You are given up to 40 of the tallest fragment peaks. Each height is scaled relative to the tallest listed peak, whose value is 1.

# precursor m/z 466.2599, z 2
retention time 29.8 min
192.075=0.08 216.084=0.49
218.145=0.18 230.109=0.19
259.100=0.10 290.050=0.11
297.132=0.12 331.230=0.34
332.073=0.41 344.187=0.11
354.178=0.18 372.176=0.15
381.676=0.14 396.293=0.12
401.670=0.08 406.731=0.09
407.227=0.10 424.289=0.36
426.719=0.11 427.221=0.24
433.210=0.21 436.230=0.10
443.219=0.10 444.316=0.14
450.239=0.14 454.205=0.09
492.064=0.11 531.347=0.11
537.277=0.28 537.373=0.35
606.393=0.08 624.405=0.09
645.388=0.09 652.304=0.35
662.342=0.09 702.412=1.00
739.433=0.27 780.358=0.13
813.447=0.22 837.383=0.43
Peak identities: 218.15 y2+ +AK, 331.23 y3+ +L, 444.32 y4+ +I, 531.35 y5+ +S, 645.39 y6+ +N, 702.41 y7+ +G, 230.11 b2+ +TQ, 813.45 y8-NH3+, 406.73 y8-H2O++, 407.23 y8-NH3++, 259.10 int GNS
Possible identities:
* TQGNSILAK 0.99
Modified residues: none; Elemental formula: C39H70N12O14; Calculated monoisotopic mass: 930.5134 Da; Backbone bonds with an ion: 6 of 8; Source protein: Internal virion protein (gp36, A9J7C3); Residues: 191-199; Protein's organism: Pseudomonas phage; Precursor neutral mass: 930.505 Da; Residues whose order the peaks leave open: T1-Q2, A8-K9

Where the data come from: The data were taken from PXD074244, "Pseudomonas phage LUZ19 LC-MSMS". Sample: Pseudomonas phage LUZ19. Proteins were proteolysed with trypsin. The experiment used impact II as its mass spectrometer.